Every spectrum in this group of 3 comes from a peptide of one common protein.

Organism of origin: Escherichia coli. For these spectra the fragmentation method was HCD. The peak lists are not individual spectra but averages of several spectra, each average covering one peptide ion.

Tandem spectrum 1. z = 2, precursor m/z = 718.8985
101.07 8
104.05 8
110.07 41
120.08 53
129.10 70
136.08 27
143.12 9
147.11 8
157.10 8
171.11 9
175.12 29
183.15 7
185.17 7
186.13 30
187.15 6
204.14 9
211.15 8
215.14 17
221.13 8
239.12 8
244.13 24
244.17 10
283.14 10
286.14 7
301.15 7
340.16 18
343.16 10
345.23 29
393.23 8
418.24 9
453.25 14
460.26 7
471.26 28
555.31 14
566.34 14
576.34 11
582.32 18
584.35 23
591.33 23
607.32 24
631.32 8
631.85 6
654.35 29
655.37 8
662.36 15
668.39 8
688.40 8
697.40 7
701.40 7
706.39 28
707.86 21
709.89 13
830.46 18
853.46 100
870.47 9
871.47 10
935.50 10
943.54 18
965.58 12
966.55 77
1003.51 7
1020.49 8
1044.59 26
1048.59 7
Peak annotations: y1+ at 175.12 | y3+ at 345.23 | y4+ at 460.26 | y5+ at 607.32 | y6+ at 706.39 | y7+ at 853.46 | y8+ at 966.55 | y10++ at 576.34 | y12++ at 662.36 | b2+ at 171.11 | b3+ at 286.14 | b4+ at 343.16 | b5+ at 471.26 | b6+ at 584.35 | b12++ at 631.85 | b5-H2O+ at 453.25 | b6-H2O+ at 566.34 | a2+ at 143.12 | parent-H2O++ at 709.89 | int. GK at 186.13 | int. DGK at 301.15 | imm F at 120.08
Match: IGDGKIFVFDVAR (high)

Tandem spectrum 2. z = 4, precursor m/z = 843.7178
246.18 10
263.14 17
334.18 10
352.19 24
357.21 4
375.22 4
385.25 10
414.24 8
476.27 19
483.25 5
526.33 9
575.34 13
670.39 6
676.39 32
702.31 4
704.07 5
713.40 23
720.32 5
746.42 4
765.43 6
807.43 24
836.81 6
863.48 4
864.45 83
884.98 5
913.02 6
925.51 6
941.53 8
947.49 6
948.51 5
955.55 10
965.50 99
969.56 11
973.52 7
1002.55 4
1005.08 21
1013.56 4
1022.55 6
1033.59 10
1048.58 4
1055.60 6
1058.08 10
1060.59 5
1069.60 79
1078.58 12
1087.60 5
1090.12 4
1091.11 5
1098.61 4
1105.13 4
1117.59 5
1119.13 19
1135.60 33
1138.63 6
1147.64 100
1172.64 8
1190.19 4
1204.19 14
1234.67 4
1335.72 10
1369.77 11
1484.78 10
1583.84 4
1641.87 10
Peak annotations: y2+ at 246.18 | y3+ at 375.22 | y4+ at 476.27 | y5+ at 575.34 | y6+ at 676.39 | y7+ at 807.43 | y8+ at 864.45 | y9+ at 965.50 | y9++ at 483.25 | y10+ at 1078.58 | y11+ at 1135.60 | y12+ at 1234.67 | y29+++ at 1048.58 | b5+ at 526.33 | b12+ at 1369.77 | b16++ at 913.02 | b17++ at 969.56 | b18++ at 1005.08 | b18+++ at 670.39 | b19++ at 1069.60 | b19+++ at 713.40 | b20++ at 1119.13 | b20+++ at 746.42 | b21++ at 1147.64 | b21+++ at 765.43 | b22++ at 1204.19 | b23+++ at 836.81 | y3-H2O+ at 357.21 | y9-H2O+ at 947.49 | y11-H2O+ at 1117.59 | b21-H2O++ at 1138.63 | y9-H2O+ isotope at 948.51
Match: IDAIIKPFKLDDVREALAEVGITGMTVTEVK (high)

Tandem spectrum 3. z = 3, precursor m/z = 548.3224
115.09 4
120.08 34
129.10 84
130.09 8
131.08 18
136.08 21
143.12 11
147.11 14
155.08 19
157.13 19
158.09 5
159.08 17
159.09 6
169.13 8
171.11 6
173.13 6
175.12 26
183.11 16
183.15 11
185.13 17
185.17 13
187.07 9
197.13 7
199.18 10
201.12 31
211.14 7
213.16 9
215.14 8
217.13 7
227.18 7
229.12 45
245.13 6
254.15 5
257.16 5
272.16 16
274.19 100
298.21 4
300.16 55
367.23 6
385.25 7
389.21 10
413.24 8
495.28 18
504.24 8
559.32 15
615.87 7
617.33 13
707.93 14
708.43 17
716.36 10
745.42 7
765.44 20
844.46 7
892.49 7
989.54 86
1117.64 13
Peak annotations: y1+ at 175.12 | y2+ at 274.19 | y3+ at 389.21 | y4+ at 504.24 | y5+ at 617.33 | y6+ at 745.42 | y7+ at 892.49 | y8+ at 989.54 | y8++ at 495.28 | y9+ at 1117.64 | y9++ at 559.32 | y10++ at 615.87 | y12++ at 707.93 | y13++ at 765.44 | b2+ at 229.12 | b3+ at 300.16 | b4+ at 413.24 | y1-NH3+ at 158.09 | y2-NH3+ at 257.16 | b7-H2O++ at 367.23 | a2+ at 201.12 | a3+ at 272.16 | a4+ at 385.25 | int. AI-CO at 157.13 | int. DA-CO at 159.08 | int. AI at 185.13 | int. DA at 187.07 | int. II-CO at 199.18 | int. PF-CO at 217.13 | int. II at 227.18 | int. PF at 245.13 | int. AII at 298.21 | int. PFKLDD at 716.36 | imm F at 120.08 | y12++ isotope at 708.43
Match: IDAIIKPFKLDDVR (high)

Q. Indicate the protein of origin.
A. Nitrogen regulatory protein P-II 1 (glnB, P0A9Z1).

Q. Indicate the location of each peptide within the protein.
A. IDAIIKPFKLDDVR (4-17), IDAIIKPFKLDDVREALAEVGITGMTVTEVK (4-34), IGDGKIFVFDVAR (86-98).

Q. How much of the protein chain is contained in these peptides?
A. 44 of 112 residues covered (39%).